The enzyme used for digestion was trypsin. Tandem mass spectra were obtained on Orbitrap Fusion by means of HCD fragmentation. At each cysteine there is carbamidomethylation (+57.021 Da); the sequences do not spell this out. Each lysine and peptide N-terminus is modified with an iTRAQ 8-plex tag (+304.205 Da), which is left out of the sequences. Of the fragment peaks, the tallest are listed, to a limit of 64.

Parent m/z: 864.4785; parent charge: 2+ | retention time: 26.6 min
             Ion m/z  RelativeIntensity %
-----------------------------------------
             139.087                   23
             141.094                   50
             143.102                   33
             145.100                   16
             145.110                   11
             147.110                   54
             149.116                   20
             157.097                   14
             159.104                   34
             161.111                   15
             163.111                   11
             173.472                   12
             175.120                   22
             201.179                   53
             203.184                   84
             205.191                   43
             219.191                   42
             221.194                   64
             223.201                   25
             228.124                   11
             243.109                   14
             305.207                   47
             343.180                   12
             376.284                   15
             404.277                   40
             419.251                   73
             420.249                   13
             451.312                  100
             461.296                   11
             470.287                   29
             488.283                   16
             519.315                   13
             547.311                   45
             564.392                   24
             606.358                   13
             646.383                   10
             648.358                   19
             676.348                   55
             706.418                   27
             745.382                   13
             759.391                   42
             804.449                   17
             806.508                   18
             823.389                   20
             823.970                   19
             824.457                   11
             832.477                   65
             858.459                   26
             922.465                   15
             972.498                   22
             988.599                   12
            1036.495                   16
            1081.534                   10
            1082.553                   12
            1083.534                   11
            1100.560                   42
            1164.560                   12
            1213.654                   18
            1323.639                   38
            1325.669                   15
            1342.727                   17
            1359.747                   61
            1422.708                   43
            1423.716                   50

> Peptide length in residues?
Number of residues: 9.

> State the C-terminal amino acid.
The residue is lysine (K).

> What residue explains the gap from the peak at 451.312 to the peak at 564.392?
The difference is 113.080, which corresponds to leucine or isoleucine (L/I), residue mass 113.084.

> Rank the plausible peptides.
* NQEM[Oxidation]VNQIK | 0.99

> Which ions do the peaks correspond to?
{"y1": 451.312, "y2": 564.392, "y4": 806.508, "b1": 419.251, "b2": 547.311, "b3": 676.348, "b4": 823.389, "b5": 922.465, "b6": 1036.495, "b7": 1164.560, "y6-CH4SO": 988.599, "b4-CH4SO": 759.391, "b5-CH4SO": 858.459, "b6-CH4SO": 972.498, "b7-CH4SO": 1100.560, "a2": 519.315, "a3": 648.358, "p-CH4SO²⁺": 832.477}
Probable co-eluting peptide: VGGQAGAHGAEALER, charge 2, m/z 863.96; its peaks: b2 461.296, y4 488.283, y7 745.382, y11 1081.534, y14 1323.639